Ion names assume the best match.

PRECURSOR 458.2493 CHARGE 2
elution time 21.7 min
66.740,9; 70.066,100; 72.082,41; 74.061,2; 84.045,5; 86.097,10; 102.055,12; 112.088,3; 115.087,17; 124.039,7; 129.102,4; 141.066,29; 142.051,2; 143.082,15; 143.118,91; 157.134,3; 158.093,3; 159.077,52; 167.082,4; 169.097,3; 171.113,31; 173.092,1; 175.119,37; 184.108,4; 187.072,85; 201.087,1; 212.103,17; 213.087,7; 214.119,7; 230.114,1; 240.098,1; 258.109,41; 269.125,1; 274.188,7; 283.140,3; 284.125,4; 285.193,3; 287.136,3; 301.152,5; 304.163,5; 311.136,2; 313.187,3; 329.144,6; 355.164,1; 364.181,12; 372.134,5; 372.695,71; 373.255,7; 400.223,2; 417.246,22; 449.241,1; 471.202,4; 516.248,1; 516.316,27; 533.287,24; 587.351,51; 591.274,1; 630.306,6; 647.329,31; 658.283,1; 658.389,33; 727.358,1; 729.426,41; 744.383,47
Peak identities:
- 175.119: y1 +R
- 304.163: y2 +E
- 417.246: y3 +I
- 516.316: y4 +V
- 587.351: y5 +A
- 658.389: y6 +A
- 729.426: y7 +A
- 187.072: b2 +GE
- 258.109: b3 +A
- 329.144: b4 +A
- 158.093: y1-NH3
- 287.136: y2-NH3
- 400.223: y3-NH3
- 240.098: b3-H2O
- 311.136: b4-H2O
- 159.077: a2
- 230.114: a3
- 301.152: a4
- 449.241: parent-H2O^2
- 115.087: int AA-CO
- 143.082: int AA
- 173.092: int EA-CO
- 201.087: int EA
- 214.119: int AAA
- 313.187: int AAAV
- 72.082: imm V
- 84.045: imm E-H2O
- 86.097: imm L/I
- 102.055: imm E
- 112.088: imm R-NH3
Possible identities:
* GEAAAVIER (prob. 0.99)
Chemical formula: C38H66N12O14
Theoretical neutral mass: 914.4821 Da
Precursor mass error: +2.1 ppm
Bond coverage: 7 of 8
From protein: Protein HflK (Pden_3670, A1B893)
Location: 305-313
Taxon: Paracoccus denitrificans
Measured neutral mass: 914.484 Da
Apparently also in the isolation window: AVPNC[Carbamidomethyl]VVR (2+), giving b2 171.113, y2 274.188, y3 373.255, y4 533.287, y5 647.329, y6 744.383

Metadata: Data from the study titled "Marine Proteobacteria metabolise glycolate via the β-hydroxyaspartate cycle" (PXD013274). Material from Paracoccus denitrificans PD1222 was analysed. Experimental condition: strain: PD1222; material: cells; time: mid-exponential phase; extract: SDS lysate, tryptic peptides (SP3). Digestion enzyme: trypsin. Instrument = Q Exactive.